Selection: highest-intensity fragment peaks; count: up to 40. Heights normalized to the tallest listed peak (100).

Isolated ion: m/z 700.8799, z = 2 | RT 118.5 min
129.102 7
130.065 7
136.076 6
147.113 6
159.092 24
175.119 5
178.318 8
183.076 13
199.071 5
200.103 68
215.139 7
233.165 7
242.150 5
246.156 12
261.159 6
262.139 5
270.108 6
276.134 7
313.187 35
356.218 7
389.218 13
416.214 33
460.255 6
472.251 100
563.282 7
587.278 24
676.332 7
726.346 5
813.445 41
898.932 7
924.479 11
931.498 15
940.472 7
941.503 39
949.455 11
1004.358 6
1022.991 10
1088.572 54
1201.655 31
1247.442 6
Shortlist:
1) AQLFQLLDPEAR [99%]
Molecular formula: C63H101N17O19; Monoisotopic mass: 1399.7460 Da; Mass error: -0.5 ppm; Backbone bonds with an ion: 8 of 11
Fragment matches: 175.119 y1; 183.076 b2-NH3; 200.103 b2; 233.165 internal LF-CO; 242.150 internal QL; 246.156 y2; 261.159 internal LF; 276.134 internal FQ; 313.187 b3; 389.218 internal QLF; 460.255 b4; 472.251 y4; 587.278 y5; 813.445 y7; 924.479 y8-NH3; 941.503 y8; 1088.572 y9; 1201.655 y10
Probably mixed in: EDFEDRDDENWLC(cam)HTLYFPGDK/4 at m/z 701.05, with 147.113 y1; 262.139 y2; 416.214 y4; 563.282 y5; 726.346 y6; 940.472 y8

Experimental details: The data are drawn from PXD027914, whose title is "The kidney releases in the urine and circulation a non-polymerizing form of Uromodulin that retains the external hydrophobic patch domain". Recorded for this sample: organism: Homo sapiens; method: Orbitrap Fusion Lumos, trypsin digest, EThcD. Proteins were proteolysed with trypsin. Fragmentation type: HCD.